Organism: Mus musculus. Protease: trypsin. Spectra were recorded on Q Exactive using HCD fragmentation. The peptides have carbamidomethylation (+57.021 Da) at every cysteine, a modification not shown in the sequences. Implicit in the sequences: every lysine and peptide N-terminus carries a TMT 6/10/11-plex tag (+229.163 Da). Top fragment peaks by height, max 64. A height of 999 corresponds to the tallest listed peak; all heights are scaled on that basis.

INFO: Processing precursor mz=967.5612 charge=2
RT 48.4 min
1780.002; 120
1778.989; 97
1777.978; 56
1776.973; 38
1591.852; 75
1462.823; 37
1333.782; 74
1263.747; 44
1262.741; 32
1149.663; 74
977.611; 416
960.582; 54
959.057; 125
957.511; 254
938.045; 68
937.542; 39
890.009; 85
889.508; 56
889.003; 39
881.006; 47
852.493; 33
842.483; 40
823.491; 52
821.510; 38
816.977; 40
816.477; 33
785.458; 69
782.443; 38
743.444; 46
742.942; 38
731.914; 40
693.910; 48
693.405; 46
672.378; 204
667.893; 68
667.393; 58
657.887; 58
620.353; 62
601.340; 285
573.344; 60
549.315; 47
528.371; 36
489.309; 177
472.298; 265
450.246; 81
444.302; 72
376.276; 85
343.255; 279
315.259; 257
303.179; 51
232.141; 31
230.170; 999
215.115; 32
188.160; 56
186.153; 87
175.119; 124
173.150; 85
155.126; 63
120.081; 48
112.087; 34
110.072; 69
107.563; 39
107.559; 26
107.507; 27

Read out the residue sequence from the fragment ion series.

The precursor's neutral mass is 1933.108 Da, given m/z 967.5612 and charge 2+.

y ions, from the C-terminus, starting at water plus a proton (19.018):
y1 175.119: +156.101 = R
y2 232.141: +57.022 = G
y3 303.179: +71.038 = A
y4 450.246: +147.067 = F
y5 549.315: +99.069 = V
y6 620.353: +71.038 = A
y7 977.611: +357.258 = K(+229.16)
y9 1149.663: +172.052 = a mass that would fit D + G
y10 1262.741: +113.078 = L/I
y11 1333.782: +71.041 = A
y12 1462.823: +129.041 = E
y13 1591.852: +129.029 = E
Final y -> MH+: 342.26 = L/I with the terminal +229.16

b series read N-terminus first; origin at a proton (1.007):
b1 343.255: +342.248 = L/I with the terminal +229.16
b2 472.298: +129.043 = E
b3 601.340: +129.042 = E
b4 672.378: +71.038 = A
b5 785.458: +113.080 = L/I
b6 842.483: +57.025 = G
b7 957.511: +115.028 = D

Match: IEEALGDKAVFAGR, calculated mass 1933.104 Da. The masses do not tell L from I, so that choice is not read from the ladders.

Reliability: 0.99
Ions assigned: 112.087 = imm(R-NH3), 120.081 = imm(F), 175.119 = y1+, 215.115 = y2-NH3+, 230.170 = intact tag, 232.141 = y2+, 303.179 = y3+, 315.259 = a1+, 343.255 = b1+, 444.302 = a2+, 450.246 = y4+, 472.298 = b2+, 489.309 = y7++, 528.371 = KAV internal, 549.315 = y5+, 573.344 = a3+, 601.340 = b3+, 620.353 = y6+, 657.887 = b8++, 667.393 = y11++, 667.893 = y11++ 13C, 672.378 = b4+, 693.405 = b9++, 693.910 = b9++ 13C, 731.914 = y12++, 742.942 = b10++, 743.444 = b10++ 13C, 785.458 = b5+, 816.477 = b11++, 816.977 = b11++ 13C, 842.483 = b6+, 957.511 = b7+, 960.582 = y7-NH3+, 977.611 = y7+, 1149.663 = y9+, 1262.741 = y10+, 1263.747 = y10+ 13C, 1333.782 = y11+, 1462.823 = y12+, 1591.852 = y13+